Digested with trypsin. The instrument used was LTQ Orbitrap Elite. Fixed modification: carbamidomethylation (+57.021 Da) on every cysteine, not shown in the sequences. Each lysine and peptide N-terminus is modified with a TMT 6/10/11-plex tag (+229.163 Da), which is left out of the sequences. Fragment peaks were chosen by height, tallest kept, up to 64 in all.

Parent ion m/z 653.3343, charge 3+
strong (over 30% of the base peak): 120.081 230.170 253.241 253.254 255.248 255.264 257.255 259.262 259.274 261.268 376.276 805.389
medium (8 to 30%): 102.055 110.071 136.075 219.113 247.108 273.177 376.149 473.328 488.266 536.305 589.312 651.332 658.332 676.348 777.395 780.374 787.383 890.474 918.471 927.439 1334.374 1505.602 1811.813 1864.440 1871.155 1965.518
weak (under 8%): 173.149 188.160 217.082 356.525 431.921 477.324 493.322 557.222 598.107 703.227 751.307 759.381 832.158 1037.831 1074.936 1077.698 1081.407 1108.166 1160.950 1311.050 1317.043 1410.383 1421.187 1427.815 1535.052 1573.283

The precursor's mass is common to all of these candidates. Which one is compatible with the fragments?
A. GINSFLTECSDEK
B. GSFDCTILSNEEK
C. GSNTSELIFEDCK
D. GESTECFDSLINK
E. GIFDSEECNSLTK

Result: C, GSNTSELIFEDCK.

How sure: firm
Fragment matches:
* 102.055 = imm. E
* 120.081 = imm. F
* 230.170 = intact tag
* 376.276 = y1
* 488.266 = b3
* 536.305 = y2
* 589.312 = b4
* 651.332 = y3
* 658.332 = b5-H2O
* 676.348 = b5
* 777.395 = a6
* 780.374 = y4
* 787.383 = b6-H2O
* 805.389 = b6
* 890.474 = a7
* 918.471 = b7
* 927.439 = y5